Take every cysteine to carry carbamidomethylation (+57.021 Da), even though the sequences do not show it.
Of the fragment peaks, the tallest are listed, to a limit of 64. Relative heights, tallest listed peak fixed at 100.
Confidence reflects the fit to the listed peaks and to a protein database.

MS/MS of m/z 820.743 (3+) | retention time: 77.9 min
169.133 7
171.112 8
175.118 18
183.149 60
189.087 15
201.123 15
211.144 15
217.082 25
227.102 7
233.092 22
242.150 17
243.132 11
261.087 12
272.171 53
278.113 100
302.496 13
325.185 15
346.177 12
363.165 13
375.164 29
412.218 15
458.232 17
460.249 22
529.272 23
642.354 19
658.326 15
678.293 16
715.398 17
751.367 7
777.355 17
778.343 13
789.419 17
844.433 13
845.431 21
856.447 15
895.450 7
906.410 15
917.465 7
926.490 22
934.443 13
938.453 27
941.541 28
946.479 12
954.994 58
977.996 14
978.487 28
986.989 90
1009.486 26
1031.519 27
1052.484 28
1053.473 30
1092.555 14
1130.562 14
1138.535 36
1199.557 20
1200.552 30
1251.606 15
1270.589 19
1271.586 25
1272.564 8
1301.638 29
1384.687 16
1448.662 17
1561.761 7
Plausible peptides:
- YNPIPSVQLM(ox)GNGFHFLAGEPR (prob. 99%)
Formula: C112H166N30O31S
Monoisotopic mass: 2459.2056 Da
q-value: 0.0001
Source protein: Complement component C6 (C6, P13671)
Residues: 184-205
Order not shown by the fragments: Y1-N2, S6-Q8, G11-N12, G13-F14, G19-E20
Fragment annotation: 175.118 = y1, 242.150 = internal LAG, 261.087 = b2-NH3, 272.171 = y2, 278.113 = b2, 325.185 = internal NPI, 375.164 = b3, 412.218 = internal PSVQ, 458.232 = y4, 529.272 = y5, 642.354 = y6, 789.419 = y7, 926.490 = y8, 938.453 = y17^2, 977.996 = y18-H2O^2, 978.487 = y18-NH3^2, 986.989 = y18^2, 1130.562 = y10, 1199.557 = b11-NH3, 1301.638 = y12, 1448.662 = y13, 1561.761 = y14

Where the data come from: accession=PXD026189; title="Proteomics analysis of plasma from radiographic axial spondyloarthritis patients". This sample is of Homo sapiens origin. Plasma proteomics of biologic-naive axial spondyloarthritis patients before and during treatment with the TNF inhibitor adalimumab, sampled at baseline, day 3-5, week 2 and week 14. Patients were classified as responders or non-responders by ASAS20 at week 14 to find markers of treatment effect and response. Recorded for this sample: material: depleted plasma; treatment: adalimumab; clinical group: axial spondyloarthritis, non-responder. Proteolysis was carried out with trypsin. Instrument: Q Exactive HF.